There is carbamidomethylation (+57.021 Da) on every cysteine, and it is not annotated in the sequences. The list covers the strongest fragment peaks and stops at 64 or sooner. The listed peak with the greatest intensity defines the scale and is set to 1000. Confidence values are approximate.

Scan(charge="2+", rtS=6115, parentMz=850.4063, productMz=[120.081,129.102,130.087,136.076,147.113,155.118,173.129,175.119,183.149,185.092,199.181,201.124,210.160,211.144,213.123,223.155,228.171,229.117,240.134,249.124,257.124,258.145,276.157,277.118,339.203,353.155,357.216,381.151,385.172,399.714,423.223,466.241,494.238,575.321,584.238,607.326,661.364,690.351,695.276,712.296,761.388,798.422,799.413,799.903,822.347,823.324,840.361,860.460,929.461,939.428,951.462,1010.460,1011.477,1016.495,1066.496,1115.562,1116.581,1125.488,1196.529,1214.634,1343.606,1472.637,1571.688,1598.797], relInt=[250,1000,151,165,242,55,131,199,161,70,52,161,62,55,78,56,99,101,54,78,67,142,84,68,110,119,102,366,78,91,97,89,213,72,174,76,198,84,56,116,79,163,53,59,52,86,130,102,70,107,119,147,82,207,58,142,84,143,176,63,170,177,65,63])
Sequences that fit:
1. KVEFADAVQQ(+0.98)CFEK, 45%
Neutral mass: 1698.798 Da
Peak labels:
120.081  immonium F
129.102  y1-18
130.087  y1-17
147.113  y1
210.160  b2-18
211.144  b2-17
228.171  b2
258.145  y2-18
276.157  y2
339.203  b3-18
357.216  b3
423.223  y3
575.321  b5
690.351  b6
695.276  y5-17
712.296  y5
761.388  b7
822.347  y6-18
823.324  y6-17
840.361  y6
860.460  b8
939.428  y7
1010.460  y8
1125.488  y9
1196.529  y10
1343.606  y11
1472.637  y12
1571.688  y13

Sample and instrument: Species listed for the study: Caenorhabditis elegans and Homo sapiens. Digested with trypsin. The instrument in this experiment was Q Exactive HF; ions were fragmented by HCD.